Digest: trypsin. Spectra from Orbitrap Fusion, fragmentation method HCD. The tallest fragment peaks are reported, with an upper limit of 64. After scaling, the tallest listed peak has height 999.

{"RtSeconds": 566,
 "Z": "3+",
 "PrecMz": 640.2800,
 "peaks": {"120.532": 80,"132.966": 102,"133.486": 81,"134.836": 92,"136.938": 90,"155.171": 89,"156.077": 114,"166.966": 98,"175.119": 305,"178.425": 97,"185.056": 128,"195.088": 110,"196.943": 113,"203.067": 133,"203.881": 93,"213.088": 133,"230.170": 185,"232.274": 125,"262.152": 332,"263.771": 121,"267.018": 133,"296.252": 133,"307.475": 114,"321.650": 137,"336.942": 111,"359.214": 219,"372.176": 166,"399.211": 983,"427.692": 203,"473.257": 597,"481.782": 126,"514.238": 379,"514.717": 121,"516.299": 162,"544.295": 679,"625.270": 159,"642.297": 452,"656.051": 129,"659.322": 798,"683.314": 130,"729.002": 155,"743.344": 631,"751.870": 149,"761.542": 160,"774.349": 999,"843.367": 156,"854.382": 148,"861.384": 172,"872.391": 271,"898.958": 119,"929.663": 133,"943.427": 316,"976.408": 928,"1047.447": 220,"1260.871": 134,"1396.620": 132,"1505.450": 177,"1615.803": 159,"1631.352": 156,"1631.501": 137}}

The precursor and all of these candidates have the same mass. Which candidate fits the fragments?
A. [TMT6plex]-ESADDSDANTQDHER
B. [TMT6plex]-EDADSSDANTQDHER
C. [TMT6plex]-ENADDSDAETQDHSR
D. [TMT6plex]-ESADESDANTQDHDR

C, namely [TMT6plex]-ENADDSDAETQDHSR.

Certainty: firm
Fragment annotation:
175.12: y1
185.06: int. DS-18
203.07: int. DS
230.17: cleaved tag
262.15: y2
321.65: y5^2+
359.21: b1
372.18: y6^2+
399.21: y3
427.69: y7-18^2+
473.26: b2
514.24: y4
516.30: a3
544.30: b3
625.27: y5-17
642.30: y5
659.32: b4
743.34: y6
774.35: b5
843.37: b6-18
854.38: y7-18
861.38: b6
872.39: y7
943.43: y8
976.41: b7
1047.45: b8